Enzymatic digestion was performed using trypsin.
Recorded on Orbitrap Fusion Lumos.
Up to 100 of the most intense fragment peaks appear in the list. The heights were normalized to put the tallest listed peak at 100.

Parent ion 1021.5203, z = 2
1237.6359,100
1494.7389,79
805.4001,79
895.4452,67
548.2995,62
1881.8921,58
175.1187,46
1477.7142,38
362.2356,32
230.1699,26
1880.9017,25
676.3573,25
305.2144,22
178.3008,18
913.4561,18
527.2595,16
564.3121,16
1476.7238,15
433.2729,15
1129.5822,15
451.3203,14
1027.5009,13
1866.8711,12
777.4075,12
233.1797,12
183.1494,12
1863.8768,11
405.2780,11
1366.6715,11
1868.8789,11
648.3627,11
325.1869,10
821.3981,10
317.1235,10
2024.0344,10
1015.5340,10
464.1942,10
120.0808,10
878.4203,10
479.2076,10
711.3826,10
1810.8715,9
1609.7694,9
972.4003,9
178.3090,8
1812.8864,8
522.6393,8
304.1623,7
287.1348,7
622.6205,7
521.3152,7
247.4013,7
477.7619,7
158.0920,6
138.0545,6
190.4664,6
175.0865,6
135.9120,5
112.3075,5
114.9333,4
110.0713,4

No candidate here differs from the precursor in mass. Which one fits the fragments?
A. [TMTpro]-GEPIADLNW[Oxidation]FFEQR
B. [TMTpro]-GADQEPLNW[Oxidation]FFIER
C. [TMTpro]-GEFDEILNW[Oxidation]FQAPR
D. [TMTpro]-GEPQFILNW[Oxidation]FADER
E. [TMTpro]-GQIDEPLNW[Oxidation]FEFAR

B fits best. Matching the b and y ions to the spectrum gives 2 for A, 17 for B, 2 for C, 3 for D and 2 for E.

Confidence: fairly high
Identified fragments: 1237.64 y9, 1494.74 y11, 805.40 b5, 895.45 y6-H2O, 548.30 b3, 175.12 y1, 1477.71 y11-NH3, 362.24 b1, 676.36 b4, 305.21 whole tag, 913.46 y6, 527.26 internal PLNW[Oxidation], 564.31 y4, 1476.72 y11-H2O, 433.27 b2, 1129.58 b8, 1027.50 y7, 777.41 a5, 405.28 a2, 1366.67 y10, 648.36 a4, 325.19 internal PLN, 821.40 internal PLNW[Oxidation]FF, 317.12 internal NW[Oxidation], 1015.53 b7, 464.19 internal NW[Oxidation]F, 120.08 immonium F, 711.38 y5, 1609.77 y12, 304.16 y2, 287.13 y2-NH3, 158.09 y1-NH3